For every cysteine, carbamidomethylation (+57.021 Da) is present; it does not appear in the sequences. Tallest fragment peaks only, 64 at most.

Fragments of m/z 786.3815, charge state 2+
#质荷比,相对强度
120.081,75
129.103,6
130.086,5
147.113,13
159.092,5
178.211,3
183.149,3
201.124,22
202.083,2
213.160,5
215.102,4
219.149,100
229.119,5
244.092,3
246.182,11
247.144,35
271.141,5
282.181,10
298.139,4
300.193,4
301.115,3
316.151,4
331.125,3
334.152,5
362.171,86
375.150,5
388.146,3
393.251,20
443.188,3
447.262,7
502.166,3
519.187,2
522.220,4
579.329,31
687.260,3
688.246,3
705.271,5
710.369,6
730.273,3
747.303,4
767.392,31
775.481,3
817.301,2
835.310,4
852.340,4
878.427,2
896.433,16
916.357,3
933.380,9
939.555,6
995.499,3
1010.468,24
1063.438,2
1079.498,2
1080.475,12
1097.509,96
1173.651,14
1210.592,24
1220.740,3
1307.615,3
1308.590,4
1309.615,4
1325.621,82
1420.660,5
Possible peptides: {"FVDISNEGMWFVK": 0.99}
Molecular formula: C74H106N16O20S; Theoretical neutral mass: 1570.7490 Da; Precursor error: -0.4 ppm; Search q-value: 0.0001; Order not fixed by the main ion series: F1-V2
Explained peaks: 120.081 immonium F, 129.103 y1-H2O, 130.086 y1-NH3, 147.113 y1, 159.092 immonium W, 201.124 int IS, 202.083 int SN, 215.102 int VD, 219.149 a2, 229.119 int DI, 244.092 int NE, 246.182 y2, 247.144 b2, 298.139 int DIS-H2O, 301.115 int NEG, 316.151 int DIS, 331.125 int SNE, 334.152 int WF, 362.171 b3, 375.150 int GMW, 388.146 int SNEG, 393.251 y3, 522.220 int GMWF, 579.329 y4, 710.369 y5, 767.392 y6, 878.427 y7-H2O, 896.433 y7, 1010.468 y8, 1079.498 y9-H2O, 1080.475 y9-NH3, 1097.509 y9, 1210.592 y10, 1307.615 y11-H2O, 1325.621 y11

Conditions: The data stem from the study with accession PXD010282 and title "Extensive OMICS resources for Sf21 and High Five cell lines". Species listed for the study: Spodoptera frugiperda and Trichoplusia ni. The sample: strain: High Five; material: cells; extract: tryptic peptides, high pH reversed-phase prefractionated; method: MaxQuant Andromeda peak list, HCD FTMS. The protein sample was treated with trypsin for digestion. Processing: isotope clusters collapsed and converted to charge 1; other peaks left as measured.